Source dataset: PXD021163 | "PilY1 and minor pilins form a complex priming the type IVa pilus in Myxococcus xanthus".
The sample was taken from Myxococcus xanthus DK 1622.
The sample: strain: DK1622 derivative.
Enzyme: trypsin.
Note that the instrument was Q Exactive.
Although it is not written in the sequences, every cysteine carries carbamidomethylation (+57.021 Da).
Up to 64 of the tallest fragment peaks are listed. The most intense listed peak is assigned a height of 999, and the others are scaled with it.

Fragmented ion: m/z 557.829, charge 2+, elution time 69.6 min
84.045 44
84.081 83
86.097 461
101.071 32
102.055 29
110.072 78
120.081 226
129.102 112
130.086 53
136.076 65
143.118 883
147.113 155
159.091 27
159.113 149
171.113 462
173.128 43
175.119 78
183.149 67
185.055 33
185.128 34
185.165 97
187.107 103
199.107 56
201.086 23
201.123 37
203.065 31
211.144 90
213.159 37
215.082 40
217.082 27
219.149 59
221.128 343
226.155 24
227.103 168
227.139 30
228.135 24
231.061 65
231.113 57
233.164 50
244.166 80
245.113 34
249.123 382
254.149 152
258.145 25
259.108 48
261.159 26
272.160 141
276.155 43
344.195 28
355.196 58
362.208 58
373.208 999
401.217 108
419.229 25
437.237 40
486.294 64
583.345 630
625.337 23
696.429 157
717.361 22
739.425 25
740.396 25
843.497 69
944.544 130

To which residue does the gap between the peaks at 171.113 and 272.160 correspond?
A difference of 101.047 is observed; it matches threonine (T), residue mass 101.048.

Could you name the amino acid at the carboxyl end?
Lysine (K)

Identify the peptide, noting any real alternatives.
AVTFIPLPEK 99%

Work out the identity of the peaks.
147.113 y1; 276.155 y2; 373.208 y3; 486.294 y4; 583.345 y5; 696.429 y6; 843.497 y7; 944.544 y8; 171.113 b2; 272.160 b3; 419.229 b4; 129.102 y1-H2O; 130.086 y1-NH3; 258.145 y2-H2O; 355.196 y3-H2O; 254.149 b3-H2O; 401.217 b4-H2O; 143.118 a2; 244.166 a3; 173.128 internal VT-CO; 183.149 internal IP-CO; 199.107 internal PE-CO; 201.123 internal VT; 211.144 internal IP; 221.128 internal TF-CO; 227.103 internal PE; 231.113 internal TF-H2O; 233.164 internal FI-CO; 249.123 internal TF; 261.159 internal FI; 344.195 internal TFI-H2O; 362.208 internal TFI; 437.237 internal PLPE; 84.045 imm. E-H2O; 84.081 imm. K-NH3; 86.097 imm. L/I; 102.055 imm. E; 120.081 imm. F

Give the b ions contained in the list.
b2, b3 and b4.

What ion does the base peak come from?
m/z 373.208 is assigned as y3, that is, the last 3 residues (PEK), charge 1+.